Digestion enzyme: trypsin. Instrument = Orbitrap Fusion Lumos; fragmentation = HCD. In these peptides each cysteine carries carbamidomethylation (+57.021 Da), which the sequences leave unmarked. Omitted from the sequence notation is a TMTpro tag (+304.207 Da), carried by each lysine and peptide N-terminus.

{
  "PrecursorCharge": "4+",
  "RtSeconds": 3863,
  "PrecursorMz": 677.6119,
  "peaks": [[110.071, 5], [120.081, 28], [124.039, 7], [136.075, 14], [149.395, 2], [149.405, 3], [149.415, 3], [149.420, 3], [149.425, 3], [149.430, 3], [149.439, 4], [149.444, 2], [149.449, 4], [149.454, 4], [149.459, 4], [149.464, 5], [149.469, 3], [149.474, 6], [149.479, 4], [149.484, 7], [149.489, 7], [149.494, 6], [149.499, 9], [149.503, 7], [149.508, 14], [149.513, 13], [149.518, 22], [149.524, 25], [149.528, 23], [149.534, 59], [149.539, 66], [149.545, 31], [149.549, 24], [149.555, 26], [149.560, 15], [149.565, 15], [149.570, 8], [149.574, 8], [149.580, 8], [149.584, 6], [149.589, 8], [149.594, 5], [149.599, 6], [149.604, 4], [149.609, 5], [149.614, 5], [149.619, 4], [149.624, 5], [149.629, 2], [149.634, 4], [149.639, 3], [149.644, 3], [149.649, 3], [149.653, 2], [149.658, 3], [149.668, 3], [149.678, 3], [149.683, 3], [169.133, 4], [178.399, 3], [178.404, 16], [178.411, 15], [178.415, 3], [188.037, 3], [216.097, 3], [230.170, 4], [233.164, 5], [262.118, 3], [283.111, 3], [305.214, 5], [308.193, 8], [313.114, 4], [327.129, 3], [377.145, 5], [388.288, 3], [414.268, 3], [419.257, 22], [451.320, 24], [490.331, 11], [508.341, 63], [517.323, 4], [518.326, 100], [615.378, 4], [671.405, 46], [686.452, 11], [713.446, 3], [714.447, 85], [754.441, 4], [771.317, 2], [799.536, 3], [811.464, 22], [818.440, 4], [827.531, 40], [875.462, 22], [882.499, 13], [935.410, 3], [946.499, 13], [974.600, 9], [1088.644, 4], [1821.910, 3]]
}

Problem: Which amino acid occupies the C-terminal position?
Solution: K (lysine).

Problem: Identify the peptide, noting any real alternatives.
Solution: NVPVLFNDTETNLAGM[Oxidation]YGK, very high

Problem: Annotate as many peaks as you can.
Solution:
- 518.326: b2
- 714.447: b4
- 508.341: y2
- 671.405: y3
- 827.531: b5
- 120.081: F immonium
- 451.320: y1
- 875.462: y5
- 419.257: b1
- 811.464: y5-CH4SO
- 136.075: Y immonium
- 882.499: y6-CH4SO
- 946.499: y6
- 490.331: a2
- 686.452: a4
- 974.600: b6
- 305.214: intact tag
- 377.145: internal FND
- 754.441: y4-CH4SO
- 818.440: y4
- 615.378: b3
- 1088.644: b7
- 262.118: internal FN
- 799.536: a5
- 216.097: internal TN

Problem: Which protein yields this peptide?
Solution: Golgin subfamily A member 5 (GOLGA5, Q8TBA6), residues 654 to 672.

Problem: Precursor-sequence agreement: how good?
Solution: Theoretical m/z 677.6119; mass error 0.0 ppm.

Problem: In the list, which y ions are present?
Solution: y1, y2, y3, y4, y5 and y6.